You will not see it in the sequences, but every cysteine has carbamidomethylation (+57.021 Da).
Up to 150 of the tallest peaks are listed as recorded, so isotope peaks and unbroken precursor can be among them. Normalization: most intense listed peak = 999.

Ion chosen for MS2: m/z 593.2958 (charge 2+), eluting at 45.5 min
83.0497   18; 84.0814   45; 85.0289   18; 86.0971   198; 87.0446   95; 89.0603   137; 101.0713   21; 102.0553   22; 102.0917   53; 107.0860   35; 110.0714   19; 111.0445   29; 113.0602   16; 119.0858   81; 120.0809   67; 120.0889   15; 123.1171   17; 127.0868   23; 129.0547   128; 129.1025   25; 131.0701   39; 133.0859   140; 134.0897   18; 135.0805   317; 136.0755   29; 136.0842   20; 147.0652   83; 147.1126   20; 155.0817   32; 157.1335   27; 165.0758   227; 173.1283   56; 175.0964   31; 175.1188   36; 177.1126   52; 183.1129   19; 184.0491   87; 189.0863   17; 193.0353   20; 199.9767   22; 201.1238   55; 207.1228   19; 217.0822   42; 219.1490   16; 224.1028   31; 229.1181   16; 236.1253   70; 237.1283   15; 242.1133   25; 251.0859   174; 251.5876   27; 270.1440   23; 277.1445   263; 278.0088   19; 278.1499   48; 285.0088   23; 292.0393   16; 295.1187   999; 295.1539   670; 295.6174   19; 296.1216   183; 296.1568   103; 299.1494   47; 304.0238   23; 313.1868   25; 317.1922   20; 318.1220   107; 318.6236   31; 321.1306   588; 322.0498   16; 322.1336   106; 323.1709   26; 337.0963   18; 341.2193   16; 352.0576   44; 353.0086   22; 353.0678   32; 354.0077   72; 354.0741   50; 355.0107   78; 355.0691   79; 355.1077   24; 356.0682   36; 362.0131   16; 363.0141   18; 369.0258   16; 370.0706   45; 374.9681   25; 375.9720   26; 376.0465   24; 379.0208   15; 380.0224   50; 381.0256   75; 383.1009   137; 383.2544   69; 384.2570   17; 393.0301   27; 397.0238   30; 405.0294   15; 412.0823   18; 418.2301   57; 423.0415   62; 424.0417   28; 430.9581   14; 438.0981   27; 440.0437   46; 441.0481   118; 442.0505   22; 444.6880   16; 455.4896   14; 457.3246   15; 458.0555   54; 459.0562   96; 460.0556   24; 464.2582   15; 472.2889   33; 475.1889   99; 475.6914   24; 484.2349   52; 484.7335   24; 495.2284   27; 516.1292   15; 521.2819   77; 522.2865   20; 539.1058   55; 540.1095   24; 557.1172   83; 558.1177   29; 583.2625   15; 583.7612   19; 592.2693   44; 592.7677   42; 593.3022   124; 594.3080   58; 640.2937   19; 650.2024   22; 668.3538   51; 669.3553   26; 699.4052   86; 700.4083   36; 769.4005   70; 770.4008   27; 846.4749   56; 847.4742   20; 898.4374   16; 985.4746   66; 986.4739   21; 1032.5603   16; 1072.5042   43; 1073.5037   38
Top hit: LSSETFGFAAR
Estimated confidence: 90%
Competing matches: none
Mods: none
Molecular formula: C53H80N14O17
Theoretical neutral mass: 1184.5826 Da
Bond coverage: 9 of 10
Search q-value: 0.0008
Source protein: von Willebrand factor (Vwf, Q8CIZ8)
Residues: 129-139
Organism: Mus musculus
Assigned peaks:
immonium L/I	86.0971
immonium E	102.0553
immonium F	120.0809
a2	173.1283
y1	175.1188
b2-H2O	183.1129
b2	201.1238
b3-H2O	270.1440
y3	317.1922
y4	464.2582
y9-H2O²⁺	484.2349
y9-H2O²⁺ M+1	484.7335
y5	521.2819
y5 M+1	522.2865
parent²⁺	593.3022
y6	668.3538
y6 M+1	669.3553
y7	769.4005
y7 M+1	770.4008
y8	898.4374
y9	985.4746
y9 M+1	986.4739
y10	1072.5042
y10 M+1	1073.5037

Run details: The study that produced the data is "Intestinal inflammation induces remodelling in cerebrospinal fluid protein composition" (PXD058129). The sample comes from Mus musculus. Mice with colitis induced by dextran sodium sulfate were compared with control mice to test how peripheral intestinal inflammation changes cerebrospinal fluid protein composition. Label-free proteomics was run on single-animal CSF samples. Experimental condition: material: cerebrospinal fluid; extract: ENRICH-iST bead enrichment. Enzymatic digestion was performed using trypsin. Source instrument: Q Exactive.